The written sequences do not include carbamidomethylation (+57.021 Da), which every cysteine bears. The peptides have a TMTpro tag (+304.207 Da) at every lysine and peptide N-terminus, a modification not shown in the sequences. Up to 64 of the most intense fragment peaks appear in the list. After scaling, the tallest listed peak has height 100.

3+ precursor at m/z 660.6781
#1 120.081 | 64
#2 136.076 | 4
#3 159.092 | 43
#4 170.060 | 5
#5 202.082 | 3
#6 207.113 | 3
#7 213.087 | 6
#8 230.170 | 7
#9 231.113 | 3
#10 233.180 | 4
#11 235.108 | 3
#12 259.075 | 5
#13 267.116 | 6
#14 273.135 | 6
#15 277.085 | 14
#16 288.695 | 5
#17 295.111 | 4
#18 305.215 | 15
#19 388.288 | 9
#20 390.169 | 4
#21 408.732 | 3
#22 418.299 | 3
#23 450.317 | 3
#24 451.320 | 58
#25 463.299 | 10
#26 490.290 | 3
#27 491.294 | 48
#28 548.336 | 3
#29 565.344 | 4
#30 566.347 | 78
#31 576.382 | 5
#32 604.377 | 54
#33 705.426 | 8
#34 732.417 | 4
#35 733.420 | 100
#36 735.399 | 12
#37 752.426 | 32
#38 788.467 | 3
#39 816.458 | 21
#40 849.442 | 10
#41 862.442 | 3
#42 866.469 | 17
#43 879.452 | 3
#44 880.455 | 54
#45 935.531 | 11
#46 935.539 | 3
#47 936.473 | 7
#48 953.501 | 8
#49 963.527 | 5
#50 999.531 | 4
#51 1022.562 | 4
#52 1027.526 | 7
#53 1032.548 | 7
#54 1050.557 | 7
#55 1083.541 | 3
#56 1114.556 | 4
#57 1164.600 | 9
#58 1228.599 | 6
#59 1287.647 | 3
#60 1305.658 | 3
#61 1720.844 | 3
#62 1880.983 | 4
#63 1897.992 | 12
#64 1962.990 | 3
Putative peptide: WLEM(+15.99)FSNWDK
Confidence in the match: 0.99
Molecular formula: C80[13C]14H136N16[15N]4O24S
Theoretical neutral mass: 1979.0108 Da
Error: +0.8 ppm
Matched intensity: 85%
Bonds covered: 9 of 9
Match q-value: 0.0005
From protein: TBC1 domain family, member 10b (Predicted) (Tbc1d10b, A6I9M3)
Location: 318-327
Residues the ladder does not order: none
Peak annotations:
733.420	b3
566.347	y2
120.081	imm(F)
451.320	y1
604.377	b2
880.455	b4
491.294	b1
159.092	imm(W)
752.426	y3
816.458	b4-CH4SO
866.469	y4
305.215	tag ion
277.085	int EM(+15.99)
735.399	y3-NH3
463.299	a1
849.442	y4-NH3
1164.600	b7-CH4SO
953.501	y5
705.426	a3
1050.557	b6-CH4SO
1027.526	b5
936.473	y5-NH3
1228.599	b7
267.116	int M(+15.99)F-CO
259.075	int EM(+15.99)-H2O
963.527	b5-CH4SO
576.382	a2
1114.556	b6
999.531	a5
390.169	int LEM(+15.99)
295.111	int M(+15.99)F
202.082	int SN
235.108	int FS
862.442	b4-H2O
207.113	int FS-CO
1083.541	y6-NH3
548.336	y2-H2O

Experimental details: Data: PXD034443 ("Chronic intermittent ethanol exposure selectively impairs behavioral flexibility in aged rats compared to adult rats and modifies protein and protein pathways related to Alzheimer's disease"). Organism: Rattus norvegicus. Sample conditions: material: hippocampus; time: aged (70 weeks old at start); tmt mix: ethanol gavage and water gavage rats; fraction: 13. The digest was prepared with trypsin. These spectra were measured on Q Exactive HF.